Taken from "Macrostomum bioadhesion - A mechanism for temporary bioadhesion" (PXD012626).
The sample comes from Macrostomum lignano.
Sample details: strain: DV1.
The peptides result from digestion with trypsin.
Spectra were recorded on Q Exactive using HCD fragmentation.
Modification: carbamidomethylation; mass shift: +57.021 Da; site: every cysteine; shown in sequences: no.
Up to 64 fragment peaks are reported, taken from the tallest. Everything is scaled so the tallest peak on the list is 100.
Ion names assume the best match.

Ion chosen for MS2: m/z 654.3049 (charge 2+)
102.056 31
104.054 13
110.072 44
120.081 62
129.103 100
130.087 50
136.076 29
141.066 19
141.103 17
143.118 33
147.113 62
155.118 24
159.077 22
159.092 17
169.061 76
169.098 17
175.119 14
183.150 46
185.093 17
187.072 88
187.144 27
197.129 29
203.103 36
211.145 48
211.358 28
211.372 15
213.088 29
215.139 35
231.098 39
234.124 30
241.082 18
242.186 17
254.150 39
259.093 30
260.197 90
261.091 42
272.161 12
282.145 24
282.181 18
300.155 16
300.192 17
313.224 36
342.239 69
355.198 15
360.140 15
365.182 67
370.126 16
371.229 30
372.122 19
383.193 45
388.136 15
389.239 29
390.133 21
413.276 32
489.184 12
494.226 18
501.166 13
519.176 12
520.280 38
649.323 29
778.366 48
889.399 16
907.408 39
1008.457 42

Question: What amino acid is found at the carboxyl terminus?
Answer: The residue is lysine (K).

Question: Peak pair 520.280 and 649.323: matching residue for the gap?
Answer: Difference 129.043, in line with glutamate (E) (residue mass 129.043).

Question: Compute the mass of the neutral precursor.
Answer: 1306.595 Da [(m/z − 1.00728) × 2].

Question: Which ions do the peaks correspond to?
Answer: 129.103 = y1-H2O; 260.197 = y2; 187.072 = b2; 169.061 = b2-H2O; 147.113 = y1; 130.087 = y1-NH3; 778.366 = y6; 383.193 = b4-H2O; 1008.457 = y8; 907.408 = y7; 520.280 = y4; 102.056 = a1; 371.229 = y3-H2O; 649.323 = y5; 389.239 = y3; 282.145 = b3-H2O; 159.077 = a2; 390.133 = int(EEM); 372.122 = int(EEM-H2O); 242.186 = y2-H2O; 300.155 = b3; 889.399 = y7-H2O; 370.126 = int(EEE-H2O); 360.140 = int(TEE); 388.136 = int(EEE); 104.054 = immonium M; 272.161 = a3; 489.184 = int(TEEE); 519.176 = int(EEEM)

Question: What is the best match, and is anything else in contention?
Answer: EGLTEEEMELK
Match probability: 99%

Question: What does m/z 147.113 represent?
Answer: The peak at m/z 147.113 is y1: the last residue (K), charge 1+.